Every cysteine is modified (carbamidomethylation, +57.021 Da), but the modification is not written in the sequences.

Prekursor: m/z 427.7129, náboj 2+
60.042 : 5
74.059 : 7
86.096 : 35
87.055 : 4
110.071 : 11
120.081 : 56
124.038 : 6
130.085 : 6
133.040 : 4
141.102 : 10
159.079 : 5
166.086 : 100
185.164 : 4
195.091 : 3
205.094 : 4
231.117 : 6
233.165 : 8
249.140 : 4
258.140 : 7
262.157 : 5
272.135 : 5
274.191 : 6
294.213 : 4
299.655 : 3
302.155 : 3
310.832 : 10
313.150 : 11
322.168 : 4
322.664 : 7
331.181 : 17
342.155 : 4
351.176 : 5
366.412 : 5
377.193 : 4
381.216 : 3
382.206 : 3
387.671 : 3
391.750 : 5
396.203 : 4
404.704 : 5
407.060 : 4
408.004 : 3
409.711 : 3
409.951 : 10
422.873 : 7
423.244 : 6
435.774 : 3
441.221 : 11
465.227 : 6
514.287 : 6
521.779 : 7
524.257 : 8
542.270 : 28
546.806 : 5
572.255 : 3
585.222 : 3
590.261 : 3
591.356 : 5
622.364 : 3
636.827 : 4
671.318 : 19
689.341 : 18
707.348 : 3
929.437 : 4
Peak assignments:
y1	166.09
y2	313.15
y6	707.35
b2	205.09
b3	342.16
b4	441.22
b5	542.27
b6	689.34
b5-H2O	524.26
b6-H2O	671.32
imm. T	74.06
imm. H	110.07
imm. F	120.08
Possible sequences:
1) FGHVTFF [confident]
Modified residues: none
Monoisotopic mass: 853.4123 Da
Bonds covered: 6 of 6
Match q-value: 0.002
Protein match: 2,3-bisphosphoglycerate-independent phosphoglycerate mutase (L484_022764, W9SCE4)
Observed mass: 853.411 Da
Residues whose order the peaks leave open: none

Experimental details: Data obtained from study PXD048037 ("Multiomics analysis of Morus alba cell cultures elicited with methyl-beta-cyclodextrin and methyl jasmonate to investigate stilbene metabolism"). Organism: Morus alba. Experimental condition: material: suspension culture cells; extract: total protein, phenol extraction, tryptic digest; time: 72 h. Digestion of the proteins employed trypsin. MS2 spectra: CID, acquired on 6550 iFunnel Q-TOF LC/MS.